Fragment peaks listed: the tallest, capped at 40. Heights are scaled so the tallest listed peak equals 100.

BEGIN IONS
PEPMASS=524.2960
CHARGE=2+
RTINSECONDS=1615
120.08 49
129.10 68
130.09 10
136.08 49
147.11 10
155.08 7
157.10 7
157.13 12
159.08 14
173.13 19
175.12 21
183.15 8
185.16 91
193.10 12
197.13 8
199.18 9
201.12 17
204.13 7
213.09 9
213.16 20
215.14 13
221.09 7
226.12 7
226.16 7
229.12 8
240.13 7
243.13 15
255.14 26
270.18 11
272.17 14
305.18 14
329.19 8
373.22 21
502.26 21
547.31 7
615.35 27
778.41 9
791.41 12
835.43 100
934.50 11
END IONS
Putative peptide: LVGYIETPR 99%
Elemental formula: C48H78N12O14; Monoisotopic mass: 1046.5760 Da; Precursor error: +1.3 ppm; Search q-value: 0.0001; Measured neutral mass: 1046.577 Da
Fragment annotation:
129.10	internal-VG-CO
136.08	imm(Y)
157.10	internal-VG
175.12	y1
185.16	a2
193.10	internal-GY-CO
213.16	b2
215.14	internal-IE-CO
221.09	internal-GY
243.13	internal-IE
255.14	y2-NH3
270.18	b3
272.17	y2
373.22	y3
502.26	y4
615.35	y5
778.41	y6
835.43	y7
934.50	y8

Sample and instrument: Sample conditions: organism: Alternaria alternata; material: resting conidia. The enzyme used for digestion was trypsin. Data acquired on Q Exactive.